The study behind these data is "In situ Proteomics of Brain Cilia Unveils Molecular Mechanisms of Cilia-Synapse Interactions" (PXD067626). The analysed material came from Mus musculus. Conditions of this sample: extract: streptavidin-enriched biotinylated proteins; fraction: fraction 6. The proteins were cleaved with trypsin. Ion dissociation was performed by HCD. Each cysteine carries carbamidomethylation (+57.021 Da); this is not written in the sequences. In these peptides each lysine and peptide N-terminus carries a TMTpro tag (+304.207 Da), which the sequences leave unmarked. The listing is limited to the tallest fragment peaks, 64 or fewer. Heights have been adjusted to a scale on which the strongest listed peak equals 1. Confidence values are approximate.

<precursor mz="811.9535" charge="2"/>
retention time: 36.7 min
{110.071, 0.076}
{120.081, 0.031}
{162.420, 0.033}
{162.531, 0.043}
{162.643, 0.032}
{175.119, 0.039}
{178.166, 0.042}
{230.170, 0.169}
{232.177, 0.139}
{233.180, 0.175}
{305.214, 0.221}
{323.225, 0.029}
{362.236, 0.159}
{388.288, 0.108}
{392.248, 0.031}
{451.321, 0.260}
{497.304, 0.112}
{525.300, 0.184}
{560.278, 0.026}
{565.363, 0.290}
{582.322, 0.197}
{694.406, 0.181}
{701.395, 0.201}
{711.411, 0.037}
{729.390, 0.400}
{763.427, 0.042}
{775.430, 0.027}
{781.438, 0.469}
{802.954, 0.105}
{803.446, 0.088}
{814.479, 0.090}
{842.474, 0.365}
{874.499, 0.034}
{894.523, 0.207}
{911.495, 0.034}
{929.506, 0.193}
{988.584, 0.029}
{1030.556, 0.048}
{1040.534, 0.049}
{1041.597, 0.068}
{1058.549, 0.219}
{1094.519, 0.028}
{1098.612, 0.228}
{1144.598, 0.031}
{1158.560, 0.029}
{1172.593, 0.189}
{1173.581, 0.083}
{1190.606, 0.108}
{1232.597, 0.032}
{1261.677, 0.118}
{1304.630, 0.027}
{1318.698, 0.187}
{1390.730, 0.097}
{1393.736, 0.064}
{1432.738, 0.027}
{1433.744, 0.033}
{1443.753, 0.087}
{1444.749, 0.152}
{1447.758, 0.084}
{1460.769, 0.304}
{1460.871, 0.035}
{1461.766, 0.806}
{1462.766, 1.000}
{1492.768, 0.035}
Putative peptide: GYGFLSENK
Reliability: confident, 99%
Lower-ranked matches: -
Theoretical neutral mass: 1621.8961 Da
Intensity explained: 53%
Taxon: Mus musculus
Observed mass: 1621.892 Da
Cleavage: one end was not made by the enzyme
Marked peaks: 781.438 is y4, 729.390 is b4, 842.474 is b5, 565.363 is y2, 451.321 is y1, 1098.612 is y7, 305.214 is cleaved tag, 1058.549 is b7, 894.523 is y5, 701.395 is a4, 582.322 is b3, 929.506 is b6, 1172.593 is b8, 525.300 is b2, 694.406 is y3, 362.236 is b1, 1261.677 is y8, 497.304 is a2, 802.954 is prec-H2O++, 814.479 is a5, 803.446 is prec-NH3++, 1041.597 is y6, 1040.534 is b7-H2O, 1030.556 is a7, 763.427 is y4-H2O, 911.495 is b6-H2O, 1144.598 is a8, 120.081 is immonium F